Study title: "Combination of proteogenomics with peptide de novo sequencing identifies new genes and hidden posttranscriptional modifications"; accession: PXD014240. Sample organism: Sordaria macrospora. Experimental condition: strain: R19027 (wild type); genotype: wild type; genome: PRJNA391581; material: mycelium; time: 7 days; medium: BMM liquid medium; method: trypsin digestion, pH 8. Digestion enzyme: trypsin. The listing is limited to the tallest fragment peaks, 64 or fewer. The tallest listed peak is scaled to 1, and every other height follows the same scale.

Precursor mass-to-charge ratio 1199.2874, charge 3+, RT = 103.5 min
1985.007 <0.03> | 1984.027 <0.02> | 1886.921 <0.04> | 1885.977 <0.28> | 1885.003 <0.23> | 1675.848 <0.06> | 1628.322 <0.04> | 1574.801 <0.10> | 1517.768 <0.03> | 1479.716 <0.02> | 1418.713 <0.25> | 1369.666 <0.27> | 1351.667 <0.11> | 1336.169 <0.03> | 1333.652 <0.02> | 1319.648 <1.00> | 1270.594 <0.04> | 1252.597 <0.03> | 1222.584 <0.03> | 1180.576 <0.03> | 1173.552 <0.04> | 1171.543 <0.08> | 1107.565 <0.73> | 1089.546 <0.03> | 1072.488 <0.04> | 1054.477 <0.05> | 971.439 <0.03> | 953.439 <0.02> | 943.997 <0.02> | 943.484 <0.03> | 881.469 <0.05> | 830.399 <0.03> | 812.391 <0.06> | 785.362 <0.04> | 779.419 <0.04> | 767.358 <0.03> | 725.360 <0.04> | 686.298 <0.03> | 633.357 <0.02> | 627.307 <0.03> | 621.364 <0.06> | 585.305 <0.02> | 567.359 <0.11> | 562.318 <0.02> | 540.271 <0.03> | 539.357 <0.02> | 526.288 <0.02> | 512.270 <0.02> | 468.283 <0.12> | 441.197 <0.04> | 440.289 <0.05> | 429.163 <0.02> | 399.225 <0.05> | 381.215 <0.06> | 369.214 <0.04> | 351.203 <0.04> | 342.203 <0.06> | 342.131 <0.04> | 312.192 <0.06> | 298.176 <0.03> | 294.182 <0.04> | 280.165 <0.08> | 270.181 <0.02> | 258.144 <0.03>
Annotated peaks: int TGV 258.144; int PTV-H2O 280.165; int IPT-H2O 294.182; int PTV 298.176; int IPT 312.192; b3 342.203; int PITG 369.214; int PTVT 399.225; int SPED 429.163; int PEDV 441.197; int PITGV 468.283; y5 562.318; int PTVTW 585.305; b6-H2O 621.364; y6 633.357; y8 881.469; y18(2+) 943.484; y10-H2O 1089.546; y10 1107.565; y11 1222.584; y12 1319.648; y13 1418.713; y14 1517.768; y15 1574.801; y16 1675.848; y18 1885.977
Proposed peptide: DIIPTVTWGTSPEDVVPITGVVPDPETFATEGKK 90%
Modifications: none
Chemical formula: C163H255N37O54
Monoisotopic mass: 3594.8345 Da
Cleavages seen: 12 of 33